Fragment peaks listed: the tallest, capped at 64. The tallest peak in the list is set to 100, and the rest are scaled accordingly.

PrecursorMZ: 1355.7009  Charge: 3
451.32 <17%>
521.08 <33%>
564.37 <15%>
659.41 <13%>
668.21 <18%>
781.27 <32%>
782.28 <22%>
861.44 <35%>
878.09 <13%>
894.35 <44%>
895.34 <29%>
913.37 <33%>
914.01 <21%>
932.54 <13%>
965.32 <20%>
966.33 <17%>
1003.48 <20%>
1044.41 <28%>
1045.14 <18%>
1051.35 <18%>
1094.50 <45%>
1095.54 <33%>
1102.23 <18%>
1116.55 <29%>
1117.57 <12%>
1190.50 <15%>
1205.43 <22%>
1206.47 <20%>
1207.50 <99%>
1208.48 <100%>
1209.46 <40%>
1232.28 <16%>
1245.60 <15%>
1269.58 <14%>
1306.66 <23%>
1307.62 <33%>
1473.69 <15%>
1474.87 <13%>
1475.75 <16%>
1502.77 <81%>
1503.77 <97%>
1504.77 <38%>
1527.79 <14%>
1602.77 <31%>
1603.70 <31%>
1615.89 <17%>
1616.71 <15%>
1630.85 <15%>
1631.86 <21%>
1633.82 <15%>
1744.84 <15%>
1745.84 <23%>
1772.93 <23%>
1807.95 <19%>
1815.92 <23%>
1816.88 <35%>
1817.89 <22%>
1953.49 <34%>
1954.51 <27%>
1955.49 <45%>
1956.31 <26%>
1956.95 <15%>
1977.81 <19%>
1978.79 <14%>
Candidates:
#1 [+304.2071]-SLLQDAAIEEVEMEDFDANIEEQK[+304.2071]EEK[+304.2071]	very strong
Chemical formula: C157[13C]21H285N35[15N]6O63S; Explained intensity: 22%; Bonds covered: 13 of 26; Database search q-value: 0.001; Source protein: YLP motif-containing protein 1 (YLPM1, P49750); Organism: Homo sapiens
Fragment assignments: {"451.32": "y1", "861.44": "b5", "878.09": "y9++", "913.37": "y10++", "932.54": "b6", "1003.48": "b7", "1044.41": "y12++", "1102.23": "y13++", "1116.55": "b8", "1117.57": "b8 isotope", "1232.28": "y15++", "1245.60": "b9", "1269.58": "y5 or b20++", "1473.69": "b11", "1474.87": "b11 isotope", "1527.79": "y7", "1602.77": "b12 or y22++", "1807.95": "b26++ or y10-H2O", "1977.81": "b15", "1978.79": "b15 isotope"}

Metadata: Origin (species): Homo sapiens. Digestion protease: trypsin. MS/MS on Orbitrap Eclipse, fragmentation by CID. Expect fragment mass errors of up to 0.5 m/z.